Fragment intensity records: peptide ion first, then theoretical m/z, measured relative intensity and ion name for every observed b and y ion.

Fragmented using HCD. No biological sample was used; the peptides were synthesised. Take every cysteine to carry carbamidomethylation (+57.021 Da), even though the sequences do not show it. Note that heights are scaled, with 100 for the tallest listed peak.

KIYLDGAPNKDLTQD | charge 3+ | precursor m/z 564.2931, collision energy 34
134.04 , 100 "y1"
242.19 , 19 "b2"
262.10 , 43 "y2"
317.18 , 14 "b5(2+)"
345.69 , 4 "b6(2+)"
363.15 , 11 "y3"
381.21 , 2 "b7(2+)"
405.25 , 21 "b3"
465.73 , 54 "y8(2+)"
476.24 , 1 "y4"
518.33 , 24 "b4"
550.81 , 3 "b10(2+)"
608.32 , 46 "b11(2+)"
633.36 , 30 "b5"
664.86 , 16 "b12(2+)"
690.38 , 76 "b6"
715.39 , 9 "b13(2+)"
719.36 , 9 "y6"
761.42 , 73 "b7"
779.42 , 7 "b14(2+)"
833.40 , 12 "y7"
858.47 , 1 "b8"
930.45 , 21 "y8"
972.51 , 5 "b9"
1215.64 , 2 "b11"

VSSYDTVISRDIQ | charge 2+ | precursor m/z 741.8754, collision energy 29
147.08 , 24 "y1"
187.11 , 32 "b2"
260.16 , 3 "y2"
274.14 , 10 "b3"
437.20 , 3 "b4"
531.29 , 14 "y4"
552.23 , 13 "b5"
554.79 , 2 "b10(2+)"
605.31 , 4 "y10(2+)"
612.30 , 22 "b11(2+)"
618.32 , 59 "y5"
653.28 , 12 "b6"
668.84 , 2 "b12(2+)"
731.40 , 100 "y6"
752.35 , 9 "b7"
830.47 , 44 "y7"
865.43 , 3 "b8"
931.52 , 55 "y8"
1046.55 , 64 "y9"
1108.56 , 5 "b10"
1209.61 , 24 "y10"
1223.59 , 31 "b11"
1296.64 , 30 "y11"
1336.67 , 16 "b12"
1383.68 , 18 "y12"

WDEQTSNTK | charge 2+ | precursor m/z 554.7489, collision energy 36
147.11 , 38 "y1"
248.16 , 32 "y2"
362.20 , 28 "y3"
431.16 , 4 "b3"
449.24 , 64 "y4"
550.28 , 77 "y5"
678.34 , 40 "y6"
807.38 , 30 "y7"
922.41 , 100 "y8"

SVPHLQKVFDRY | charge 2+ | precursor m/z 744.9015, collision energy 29
187.11 , 2 "b2"
338.18 , 6 "y2"
421.22 , 3 "b4"
534.30 , 2 "b5"
600.28 , 3 "y4"
603.32 , 11 "y9(2+)"
651.85 , 100 "y10(2+)"
699.35 , 4 "y5"
827.44 , 5 "y6"
955.50 , 10 "y7"
1068.58 , 12 "y8"
1205.64 , 3 "y9"
1302.70 , 5 "y10"

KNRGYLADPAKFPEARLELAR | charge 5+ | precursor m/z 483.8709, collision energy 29
175.12 , 4 "y1"
310.17 , 1 "b5(2+)"
352.20 , 17 "y9(3+)"
359.24 , 1 "y3"
366.71 , 4 "b6(2+)"
401.23 , 5 "y10(3+)"
402.23 , 5 "b7(2+)"
414.76 , 26 "y7(2+)"
443.93 , 5 "y11(3+)"
454.58 , 5 "b12(3+)"
459.74 , 53 "b8(2+)"
467.61 , 1 "y12(3+)"
479.28 , 8 "y8(2+)"
499.96 , 67 "y13(3+)"
508.27 , 4 "b9(2+)"
527.80 , 100 "y9(2+)"
538.30 , 2 "y14(3+)"
543.79 , 14 "b10(2+)"
561.98 , 3 "y15(3+)"
599.67 , 2 "y16(3+)"
601.34 , 41 "y10(2+)"
607.84 , 6 "b11(2+)"
619.33 , 2 "b5"
665.39 , 24 "y11(2+)"
681.37 , 1 "b12(2+)"
700.90 , 11 "y12(2+)"
749.43 , 2 "y13(2+)"
803.45 , 2 "b7"
918.48 , 5 "b8"
1086.57 , 1 "b10"

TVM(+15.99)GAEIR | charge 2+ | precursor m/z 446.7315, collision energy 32
175.12 , 17 "y1"
201.12 , 34 "b2"
288.20 , 41 "y2"
346.67 , 9 "y6(2+)"
348.16 , 5 "b3"
396.21 , 5 "y7(2+)"
417.25 , 9 "y3"
488.28 , 12 "y4"
545.30 , 98 "y5"
692.34 , 100 "y6"
791.41 , 3 "y7"

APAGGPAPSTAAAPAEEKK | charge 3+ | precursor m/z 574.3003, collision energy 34
147.11 , 5 "y1"
169.10 , 26 "b2"
240.13 , 14 "b3"
275.21 , 15 "y2"
297.16 , 3 "b4"
351.20 , 61 "y6(2+)"
354.18 , 13 "b5"
386.71 , 13 "y7(2+)"
404.25 , 9 "y3"
422.23 , 3 "y8(2+)"
451.23 , 20 "b6"
457.75 , 2 "y9(2+)"
508.27 , 1 "y10(2+)"
522.27 , 42 "b7"
533.29 , 9 "y4"
600.32 , 10 "y12(2+)"
604.33 , 14 "y5"
619.32 , 1 "b8"
684.36 , 4 "y14(2+)"
701.38 , 100 "y6"
706.35 , 7 "b9"
712.87 , 2 "y15(2+)"
741.38 , 2 "y16(2+)"
772.42 , 26 "y7"
776.90 , 4 "y17(2+)"
807.40 , 19 "b10"
825.43 , 2 "y18(2+)"
843.46 , 26 "y8"
878.44 , 23 "b11"
914.49 , 10 "y9"
949.47 , 11 "b12"
1015.54 , 4 "y10"
1020.51 , 3 "b13"
1102.57 , 4 "y11"
1199.63 , 7 "y12"